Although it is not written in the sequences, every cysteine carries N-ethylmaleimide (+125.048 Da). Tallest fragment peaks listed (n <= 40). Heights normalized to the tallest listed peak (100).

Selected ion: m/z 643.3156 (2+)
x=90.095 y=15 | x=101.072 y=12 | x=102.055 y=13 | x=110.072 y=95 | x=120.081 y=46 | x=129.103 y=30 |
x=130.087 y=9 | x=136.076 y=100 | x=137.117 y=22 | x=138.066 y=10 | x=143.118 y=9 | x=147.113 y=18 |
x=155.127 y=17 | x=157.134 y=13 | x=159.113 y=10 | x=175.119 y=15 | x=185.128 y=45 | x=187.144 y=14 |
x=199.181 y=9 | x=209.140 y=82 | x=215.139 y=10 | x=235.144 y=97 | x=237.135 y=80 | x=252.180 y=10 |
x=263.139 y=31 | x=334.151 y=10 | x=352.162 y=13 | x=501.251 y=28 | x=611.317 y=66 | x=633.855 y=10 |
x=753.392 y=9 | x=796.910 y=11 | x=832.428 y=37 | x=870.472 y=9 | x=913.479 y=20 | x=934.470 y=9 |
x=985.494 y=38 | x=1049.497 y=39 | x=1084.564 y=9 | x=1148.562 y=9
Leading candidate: HVDFGDILGM(+15.99)R(+10.01)
ID confidence: 60%
Also possible: something unlisted (confidence 40%)
Neutral mass: 1284.617 Da
Assigned peaks: H immonium 110.072 | a(2) 209.140 | b(2) 237.135 | p-64^2 611.317 | F immonium 120.081 | y(1) 185.128 | y(9) 1049.497 | y(9)-64 985.494 | b(3) 352.162 | b(3)-18 334.151 | y(10) 1148.562 | y(10)-64 1084.564 | y(8)-64 870.472 | y(8) 934.470

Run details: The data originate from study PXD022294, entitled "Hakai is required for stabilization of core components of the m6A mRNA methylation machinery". Sample origin: Drosophila melanogaster. Sample conditions: strain: S2R+; material: cells; silac mix: Hakai knockdown (heavy) vs lacZ control knockdown (light), forward. For digestion, trypsin was used. Instrument used: Q Exactive Plus. Fragmentation used: HCD.